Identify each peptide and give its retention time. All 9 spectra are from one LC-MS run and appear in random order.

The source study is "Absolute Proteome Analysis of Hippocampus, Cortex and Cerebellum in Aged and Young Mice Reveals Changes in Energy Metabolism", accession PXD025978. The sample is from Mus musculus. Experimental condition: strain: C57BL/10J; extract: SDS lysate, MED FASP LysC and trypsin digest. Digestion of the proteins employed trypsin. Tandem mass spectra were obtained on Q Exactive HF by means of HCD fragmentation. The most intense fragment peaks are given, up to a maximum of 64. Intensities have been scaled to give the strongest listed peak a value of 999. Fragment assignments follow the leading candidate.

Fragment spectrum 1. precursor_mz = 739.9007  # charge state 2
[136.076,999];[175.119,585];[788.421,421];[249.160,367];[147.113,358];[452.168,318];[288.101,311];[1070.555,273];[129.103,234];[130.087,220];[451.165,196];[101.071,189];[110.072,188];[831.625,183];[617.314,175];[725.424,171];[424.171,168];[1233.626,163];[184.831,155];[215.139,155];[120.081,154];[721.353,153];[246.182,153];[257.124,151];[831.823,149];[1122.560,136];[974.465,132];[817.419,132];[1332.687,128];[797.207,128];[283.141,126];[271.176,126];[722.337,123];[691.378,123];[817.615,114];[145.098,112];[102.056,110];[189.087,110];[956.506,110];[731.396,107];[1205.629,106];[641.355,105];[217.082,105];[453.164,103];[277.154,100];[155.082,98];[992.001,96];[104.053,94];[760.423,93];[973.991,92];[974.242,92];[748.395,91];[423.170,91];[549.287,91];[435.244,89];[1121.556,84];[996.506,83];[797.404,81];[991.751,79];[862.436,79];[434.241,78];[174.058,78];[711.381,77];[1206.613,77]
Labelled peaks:
- y1 +K, 147.113
- y2 +V, 246.182
- y6, 691.378
- b5, 641.355
- b6 +F, 788.421
- b8 +PA, 956.506
- b9 +N, 1070.555
- b10 +Y, 1233.626
- b10++, 617.314
- b11 +V, 1332.687
- y1-H2O, 129.103
- y1-NH3, 130.087
- a6, 760.423
- a10, 1205.629
- int. PAN, 283.141
- immonium Q, 101.071
- immonium F, 120.081
- immonium Y, 136.076
Putative IDs:
* RQIGWFPANYVK (very high)
Eluted at 73.0 min

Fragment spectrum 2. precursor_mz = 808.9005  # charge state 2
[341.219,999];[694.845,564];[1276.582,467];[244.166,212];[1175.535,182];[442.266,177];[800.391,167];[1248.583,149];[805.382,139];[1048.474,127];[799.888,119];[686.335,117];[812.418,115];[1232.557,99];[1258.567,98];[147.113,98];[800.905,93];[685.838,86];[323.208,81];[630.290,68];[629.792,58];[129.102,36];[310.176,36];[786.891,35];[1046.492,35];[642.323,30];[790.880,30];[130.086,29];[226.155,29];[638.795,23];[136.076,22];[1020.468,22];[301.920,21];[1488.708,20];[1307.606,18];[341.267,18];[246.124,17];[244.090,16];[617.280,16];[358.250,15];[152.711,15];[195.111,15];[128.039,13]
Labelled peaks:
- y1 +K, 147.113
- y2 +P, 244.166
- y3 +P, 341.219
- y4 +T, 442.266
- y8, 812.418
- y12++, 694.845
- b5, 642.323
- b6 +Y, 805.382
- b9 +PGS, 1046.492
- b10 +E, 1175.535
- b11 +T, 1276.582
- b11++, 638.795
- y1-H2O, 129.102
- y1-NH3, 130.086
- y2-H2O, 226.155
- y3-H2O, 323.208
- y12-H2O++, 685.838
- y12-NH3++, 686.335
- b11-H2O, 1258.567
- b11-H2O++, 629.792
- a11, 1248.583
- precursor-H2O++, 799.888
- precursor-NH3++, 800.391
- int. PP, 195.111
- immonium Y, 136.076
- b11-H2O++ M+1, 630.290
Putative IDs:
* LDQREYPGSETPPK (very high)
Eluted at 33.9 min

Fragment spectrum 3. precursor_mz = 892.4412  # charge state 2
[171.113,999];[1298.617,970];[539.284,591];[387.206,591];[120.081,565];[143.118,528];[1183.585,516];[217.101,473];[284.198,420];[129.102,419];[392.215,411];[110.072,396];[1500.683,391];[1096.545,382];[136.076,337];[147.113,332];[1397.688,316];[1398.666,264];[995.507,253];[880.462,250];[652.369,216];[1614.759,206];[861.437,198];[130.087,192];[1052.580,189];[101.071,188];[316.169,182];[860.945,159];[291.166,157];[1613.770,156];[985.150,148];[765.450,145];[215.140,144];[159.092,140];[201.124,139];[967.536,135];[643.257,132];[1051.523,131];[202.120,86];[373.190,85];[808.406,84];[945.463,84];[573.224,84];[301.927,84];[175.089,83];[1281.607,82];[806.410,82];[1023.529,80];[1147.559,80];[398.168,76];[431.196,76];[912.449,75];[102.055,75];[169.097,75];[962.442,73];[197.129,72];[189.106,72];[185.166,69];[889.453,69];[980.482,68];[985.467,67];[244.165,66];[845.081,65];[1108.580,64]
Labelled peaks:
- y1 +K, 147.113
- y3 +GS, 291.166
- y4 +T, 392.215
- y5 +F, 539.284
- y6 +L, 652.369
- y7 +L, 765.450
- y9 +DD, 995.507
- y10 +T, 1096.545
- y11 +S, 1183.585
- y12 +D, 1298.617
- y13 +V, 1397.688
- y14 +C, 1500.683
- y15 +L, 1613.770
- b2 +AV, 171.113
- b3 +L, 284.198
- b4 +C, 387.206
- y1-H2O, 129.102
- y1-NH3, 130.087
- a2, 143.118
- int. LC-CO, 189.106
- int. LC, 217.101
- int. VLC, 316.169
- int. LCVD, 431.196
- immonium F, 120.081
Putative IDs:
* AVLCVDSTDDLLFTGSK (very high)
Eluted at 99.1 min

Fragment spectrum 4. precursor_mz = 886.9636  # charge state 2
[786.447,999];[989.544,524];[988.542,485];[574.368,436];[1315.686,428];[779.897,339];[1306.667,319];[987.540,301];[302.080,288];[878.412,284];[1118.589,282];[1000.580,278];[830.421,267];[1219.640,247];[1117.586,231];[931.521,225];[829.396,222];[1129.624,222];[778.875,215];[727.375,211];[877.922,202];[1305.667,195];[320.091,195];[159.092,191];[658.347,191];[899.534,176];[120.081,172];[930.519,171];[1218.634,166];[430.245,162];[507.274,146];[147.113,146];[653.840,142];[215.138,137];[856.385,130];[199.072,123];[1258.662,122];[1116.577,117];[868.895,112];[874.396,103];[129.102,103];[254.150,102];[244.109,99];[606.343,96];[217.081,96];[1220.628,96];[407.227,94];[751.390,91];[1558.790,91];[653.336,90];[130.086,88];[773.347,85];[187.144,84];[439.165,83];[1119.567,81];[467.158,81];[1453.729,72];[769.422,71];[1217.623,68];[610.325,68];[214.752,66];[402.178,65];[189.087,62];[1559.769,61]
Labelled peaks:
- y1 +K, 147.113
- y5, 574.368
- y7 +PD, 786.447
- y8 +L, 899.534
- y9 +T, 1000.580
- y10 +E, 1129.624
- y11 +E, 1258.662
- y12 +G, 1315.686
- y12++, 658.347
- y13++ +W, 751.390
- y14 +G, 1558.790
- y14++, 779.897
- y15++ +T, 830.421
- b2 +IT, 215.138
- b7, 773.347
- b8 +T, 874.396
- y1-H2O, 129.102
- y1-NH3, 130.086
- y7-NH3, 769.422
- b3-H2O, 254.150
- b8-H2O, 856.385
- a2, 187.144
- int. GW, 244.109
- int. TGWG, 402.178
- immonium W, 159.092
Putative IDs:
* ITGWGEETLPDGRTIK (very high)
Probable second peptide in the scan: DTCFSTEGPNLVTRCK, 2+, precursor 885.91. Ions: b2 217.081, b3 320.091, b4 467.158, y4 507.274, y5 606.343, y8 930.519, y9 987.540, y10 1116.577
Eluted at 65.9 min

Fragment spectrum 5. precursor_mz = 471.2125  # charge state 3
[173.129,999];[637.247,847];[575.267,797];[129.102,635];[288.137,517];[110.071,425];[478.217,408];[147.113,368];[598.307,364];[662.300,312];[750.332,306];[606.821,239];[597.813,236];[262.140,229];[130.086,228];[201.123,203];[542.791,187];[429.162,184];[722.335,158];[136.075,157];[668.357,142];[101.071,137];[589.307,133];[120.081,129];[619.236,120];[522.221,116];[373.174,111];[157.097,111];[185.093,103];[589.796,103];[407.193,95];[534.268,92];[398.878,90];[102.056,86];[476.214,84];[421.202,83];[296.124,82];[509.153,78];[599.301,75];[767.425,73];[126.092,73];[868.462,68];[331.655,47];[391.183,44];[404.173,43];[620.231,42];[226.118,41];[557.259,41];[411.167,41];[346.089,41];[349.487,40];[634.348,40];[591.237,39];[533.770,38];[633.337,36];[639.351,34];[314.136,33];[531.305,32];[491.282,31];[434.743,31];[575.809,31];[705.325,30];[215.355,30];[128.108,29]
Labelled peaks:
- y1 +K, 147.113
- y2 +D, 262.140
- y3 +E, 391.183
- y4 +S, 478.217
- y5 +P, 575.267
- y5++, 288.137
- y6 +S, 662.300
- y6++, 331.655
- b3 +KYD, 407.193
- b4 +D, 522.221
- b5 +D, 637.247
- b6 +I, 750.332
- y1-H2O, 129.102
- y1-NH3, 130.086
- y3-H2O, 373.174
- y5-H2O, 557.259
- b5-H2O, 619.236
- a6, 722.335
- int. SP-CO, 157.097
- int. IS-CO, 173.129
- int. SP, 185.093
- int. IS, 201.123
- int. PSE-H2O, 296.124
- int. PSE, 314.136
- int. DDD, 346.089
- int. PSED, 429.162
- int. YDDD, 509.153
- immonium E, 102.056
- immonium Y, 136.075
Putative IDs:
* KYDDDISPSEDK (very high)
Eluted at 27.7 min

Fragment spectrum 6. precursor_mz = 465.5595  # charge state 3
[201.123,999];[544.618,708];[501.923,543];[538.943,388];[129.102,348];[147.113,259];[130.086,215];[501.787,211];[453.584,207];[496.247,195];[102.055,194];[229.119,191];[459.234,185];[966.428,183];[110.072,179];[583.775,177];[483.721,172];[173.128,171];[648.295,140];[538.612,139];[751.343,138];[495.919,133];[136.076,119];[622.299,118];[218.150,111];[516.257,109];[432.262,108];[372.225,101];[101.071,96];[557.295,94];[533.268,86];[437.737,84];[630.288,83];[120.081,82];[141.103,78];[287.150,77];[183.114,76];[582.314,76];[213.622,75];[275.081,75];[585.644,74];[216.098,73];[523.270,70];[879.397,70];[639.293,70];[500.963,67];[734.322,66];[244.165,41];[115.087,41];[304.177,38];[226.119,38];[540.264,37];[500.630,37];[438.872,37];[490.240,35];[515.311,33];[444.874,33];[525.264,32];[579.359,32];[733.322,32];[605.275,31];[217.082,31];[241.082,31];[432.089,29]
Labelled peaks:
- y1 +K, 147.113
- y5, 622.299
- y6 +E, 751.343
- y7 +Q, 879.397
- y8 +S, 966.428
- y8++, 483.721
- y9++ +L, 540.264
- y10++ +S, 583.775
- y11++ +E, 648.295
- b2 +VE, 229.119
- b5 +SLS, 516.257
- y1-H2O, 129.102
- y1-NH3, 130.086
- y5-NH3, 605.275
- y6-H2O, 733.322
- y6-NH3, 734.322
- y11-H2O++, 639.293
- a2, 201.123
- immonium Q, 101.071
- immonium E, 102.055
Putative IDs:
* VESLSQESERCK (very high)
Eluted at 24.9 min

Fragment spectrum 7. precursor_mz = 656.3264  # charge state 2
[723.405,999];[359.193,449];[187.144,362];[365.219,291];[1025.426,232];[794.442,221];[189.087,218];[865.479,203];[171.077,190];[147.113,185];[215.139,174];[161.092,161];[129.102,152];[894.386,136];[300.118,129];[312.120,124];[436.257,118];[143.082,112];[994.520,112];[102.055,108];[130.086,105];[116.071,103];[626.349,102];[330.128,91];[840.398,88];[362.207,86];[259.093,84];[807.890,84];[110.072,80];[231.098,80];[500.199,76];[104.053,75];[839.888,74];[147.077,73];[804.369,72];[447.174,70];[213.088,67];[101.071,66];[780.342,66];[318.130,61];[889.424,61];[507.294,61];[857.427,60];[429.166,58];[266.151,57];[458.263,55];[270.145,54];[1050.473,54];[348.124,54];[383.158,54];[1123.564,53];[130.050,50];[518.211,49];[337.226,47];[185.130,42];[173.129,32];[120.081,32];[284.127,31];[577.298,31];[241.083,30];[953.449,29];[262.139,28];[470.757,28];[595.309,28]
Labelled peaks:
- y1 +K, 147.113
- y2 +D, 262.139
- y3 +P, 359.193
- y4 +V, 458.263
- y6 +PA, 626.349
- y7 +P, 723.405
- y7++, 362.207
- y8 +A, 794.442
- y9 +A, 865.479
- y10 +E, 994.520
- y11 +E, 1123.564
- b2 +ST, 189.087
- b3 +E, 318.130
- b4 +E, 447.174
- b5 +A, 518.211
- y1-H2O, 129.102
- y1-NH3, 130.086
- b2-H2O, 171.077
- b3-H2O, 300.118
- b4-H2O, 429.166
- b5-H2O, 500.199
- a2, 161.092
- int. AA, 143.082
- int. PD, 213.088
- int. TE, 231.098
- int. EE-H2O, 241.083
- int. EE, 259.093
- int. APP, 266.151
- int. EEA-H2O, 312.120
- int. EEA, 330.128
- int. PPAV, 365.219
- int. PPAVPD, 577.298
- immonium E, 102.055
Putative IDs:
* STEEAAPPAVPDK (very high)
Eluted at 39.6 min

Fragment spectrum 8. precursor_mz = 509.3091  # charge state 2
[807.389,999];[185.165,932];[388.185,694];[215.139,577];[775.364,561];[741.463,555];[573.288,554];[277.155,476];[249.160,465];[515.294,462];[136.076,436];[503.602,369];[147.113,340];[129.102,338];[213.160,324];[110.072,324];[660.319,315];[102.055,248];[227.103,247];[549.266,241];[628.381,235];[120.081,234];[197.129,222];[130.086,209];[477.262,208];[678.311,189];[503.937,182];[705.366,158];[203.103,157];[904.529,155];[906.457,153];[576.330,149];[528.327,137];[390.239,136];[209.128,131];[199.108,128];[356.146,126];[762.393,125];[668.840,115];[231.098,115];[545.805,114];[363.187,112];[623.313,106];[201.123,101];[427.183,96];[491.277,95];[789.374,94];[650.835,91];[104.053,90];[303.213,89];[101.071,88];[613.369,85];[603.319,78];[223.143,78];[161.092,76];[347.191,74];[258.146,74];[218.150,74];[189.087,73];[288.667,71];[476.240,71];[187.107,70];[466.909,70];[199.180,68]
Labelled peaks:
- y1 +K, 147.113
- y2 +R, 303.213
- y4 +PD, 515.294
- y5 +L, 628.381
- y6 +L, 741.463
- y7 +Y, 904.529
- b2 +IY, 277.155
- b3 +L, 390.239
- y1-H2O, 129.102
- y1-NH3, 130.086
- a2, 249.160
- immonium Y, 136.076
Putative IDs:
* IYLLPDRK (very high)
Probable second peptide in the scan: IVFSPEEAK, 2+, precursor 510.28. Ions: b2 213.160, y2 218.150, y3 347.191, y5 573.288, y6 660.319, y7 807.389, y8 906.457
Eluted at 52.1 min

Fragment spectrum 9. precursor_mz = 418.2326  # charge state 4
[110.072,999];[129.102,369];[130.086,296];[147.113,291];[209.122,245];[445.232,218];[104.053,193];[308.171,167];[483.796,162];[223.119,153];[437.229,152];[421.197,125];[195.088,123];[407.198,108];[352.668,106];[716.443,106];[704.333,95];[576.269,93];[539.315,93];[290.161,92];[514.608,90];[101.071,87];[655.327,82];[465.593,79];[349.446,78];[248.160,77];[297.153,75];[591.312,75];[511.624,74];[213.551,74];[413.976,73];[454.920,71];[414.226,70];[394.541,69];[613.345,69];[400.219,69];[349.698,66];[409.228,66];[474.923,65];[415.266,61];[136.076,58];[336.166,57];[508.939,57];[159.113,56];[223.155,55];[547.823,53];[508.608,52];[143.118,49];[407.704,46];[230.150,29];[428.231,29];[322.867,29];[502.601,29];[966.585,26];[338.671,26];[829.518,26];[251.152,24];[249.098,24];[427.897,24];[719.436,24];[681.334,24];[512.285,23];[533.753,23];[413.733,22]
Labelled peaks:
- y1 +K, 147.113
- y2 +T, 248.160
- y6, 716.443
- y7 +I, 829.518
- y7++, 415.266
- y8 +H, 966.585
- y8++, 483.796
- y8+++, 322.867
- y9++ +Q, 547.823
- y10++ +M, 613.345
- y10+++, 409.228
- y11+++ +H, 454.920
- y13+++ +GI, 511.624
- b2 +HG, 195.088
- b3 +I, 308.171
- b4 +H, 445.232
- b4++, 223.119
- b5 +M, 576.269
- b6 +Q, 704.333
- b6++, 352.668
- b7++ +H, 421.197
- b10++ +IAR, 591.312
- b10+++, 394.541
- b11+++ +Q, 437.229
- b12+++ +I, 474.923
- b13+++ +T, 508.608
- y1-H2O, 129.102
- y1-NH3, 130.086
- y2-H2O, 230.150
- y9-NH3++, 539.315
- b3-H2O, 290.161
- precursor-H2O++++, 413.733
- precursor-NH3++++, 413.976
- int. IH-CO, 223.155
- int. IH, 251.152
- immonium Q, 101.071
- immonium M, 104.053
- immonium H, 110.072
- precursor-NH3++++ M+1, 414.226
- b13+++ M+1, 508.939
Putative IDs:
* HGIHMQHIARQITK (very high)
Eluted at 26.5 min